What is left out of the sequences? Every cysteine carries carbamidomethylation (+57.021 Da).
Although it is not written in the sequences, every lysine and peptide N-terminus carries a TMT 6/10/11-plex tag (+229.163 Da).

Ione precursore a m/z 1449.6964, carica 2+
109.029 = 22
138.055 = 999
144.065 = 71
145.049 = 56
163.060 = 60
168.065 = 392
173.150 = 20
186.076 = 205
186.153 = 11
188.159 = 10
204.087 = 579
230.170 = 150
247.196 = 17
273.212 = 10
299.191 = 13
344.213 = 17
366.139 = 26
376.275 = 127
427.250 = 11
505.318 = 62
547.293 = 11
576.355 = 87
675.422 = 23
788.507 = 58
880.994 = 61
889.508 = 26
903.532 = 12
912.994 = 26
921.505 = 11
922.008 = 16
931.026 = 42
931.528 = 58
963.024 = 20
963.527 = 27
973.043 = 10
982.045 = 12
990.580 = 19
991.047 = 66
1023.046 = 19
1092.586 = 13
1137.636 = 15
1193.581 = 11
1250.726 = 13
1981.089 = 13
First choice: N[+1054.3700]M[+15.9949]TLFSDLVAEK isolated at M+2 (confidence 90%)
Modified residues: an N-glycan of composition HexNAc2Hex4 on N1 and oxidation on M2; Monoisotopic mass: 2895.3711 Da; Explained intensity: 82%; From protein: Collagen alpha-2(VI) chain (COL6A2, P12110); Taxon: Homo sapiens; Observed mass: 2897.378 Da (M+2 peak); Stretches of unproven order: M2-T3, F5-S6
Ion assignments:
mz,ion
138.055,oxonium HexNAc fragment
204.087,oxonium HexNAc
168.065,oxonium HexNAc-2H2O
186.076,oxonium HexNAc-H2O
230.170,intact tag
376.275,y(1)
576.355,y(3)
144.065,oxonium HexNAc fragment
505.318,y(2)
788.507,y(5)
366.139,oxonium HexHexNAc
675.422,y(4)
1023.046,Y1 2+
344.213,b(1)
922.008,Y0 2+ isotope
1137.636,y(8)
1250.726,y(9)
903.532,y(6)
427.250,b(2)-CH4SO
921.505,Y0 2+

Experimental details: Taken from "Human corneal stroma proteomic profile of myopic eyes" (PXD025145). The biological material was derived from Homo sapiens. Sample details: run type: fraction series; material: corneal stroma tissue (surgical lenticule); clinical group: myopia; tmt channels: low myopia (3 pools) and high myopia (3 pools); fraction: fraction 8. Enzyme used for proteolysis: trypsin. Mass spectrometer Q Exactive, fragmentation HCD.